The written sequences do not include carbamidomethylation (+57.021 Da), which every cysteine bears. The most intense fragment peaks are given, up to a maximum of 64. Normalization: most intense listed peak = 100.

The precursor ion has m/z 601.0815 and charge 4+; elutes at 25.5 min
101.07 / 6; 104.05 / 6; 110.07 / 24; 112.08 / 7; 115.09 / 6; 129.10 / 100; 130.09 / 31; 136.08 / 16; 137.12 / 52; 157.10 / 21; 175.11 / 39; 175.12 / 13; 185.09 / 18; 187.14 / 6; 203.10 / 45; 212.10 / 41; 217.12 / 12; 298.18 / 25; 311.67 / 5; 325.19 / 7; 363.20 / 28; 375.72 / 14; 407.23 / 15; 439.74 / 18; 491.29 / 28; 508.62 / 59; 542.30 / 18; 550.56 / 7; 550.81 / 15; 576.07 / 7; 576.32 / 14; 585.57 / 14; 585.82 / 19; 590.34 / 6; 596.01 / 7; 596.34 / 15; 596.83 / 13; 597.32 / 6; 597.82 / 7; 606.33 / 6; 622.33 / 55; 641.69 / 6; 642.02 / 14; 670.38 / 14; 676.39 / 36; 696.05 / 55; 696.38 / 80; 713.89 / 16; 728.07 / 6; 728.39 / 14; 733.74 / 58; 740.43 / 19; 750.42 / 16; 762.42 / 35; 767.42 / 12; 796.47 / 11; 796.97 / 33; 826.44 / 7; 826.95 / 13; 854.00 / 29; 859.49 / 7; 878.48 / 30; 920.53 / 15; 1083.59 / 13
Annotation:
175.12 → y1
363.20 → y3
491.29 → y4
622.33 → y5
311.67 → y5^2+
750.42 → y6
375.72 → y6^2+
920.53 → y8
1083.59 → y9
542.30 → y9^2+
606.33 → y10^2+
670.38 → y11^2+
713.89 → y12^2+
762.42 → y13^2+
508.62 → y13^3+
641.69 → y16^3+
696.05 → y17^3+
733.74 → y18^3+
550.56 → y18^4+
767.42 → y19^3+
203.10 → b2
878.48 → b7
439.74 → b7^2+
826.44 → b14^2+
597.32 → y10-H2O^2+
597.82 → y10-NH3^2+
185.09 → b2-H2O
298.18 → b3-H2O
175.11 → a2
596.83 → precursor-NH3^4+
101.07 → immonium Q
104.05 → immonium M
136.08 → immonium Y
550.81 → y18^4+ iso1
642.02 → y16^3+ iso1
696.38 → y17^3+ iso1
First choice: TTIYKRDPSKQYGLKMKTSR (99%)
Chemical formula: C105H177N31O31S | Error: +0.9 ppm | Bonds covered: 15 of 19 | Residues the ladder does not order: K5-D7, G13-L14, T18-S19

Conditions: The sample was prepared from Homo sapiens. Recorded for this sample: strain: MCF-7; material: cell lysate; method: SILAC, Q Exactive; silac pair: MCF-7 vs MCF-7 control. Proteins were subjected to digestion with trypsin. Ion dissociation was performed by HCD.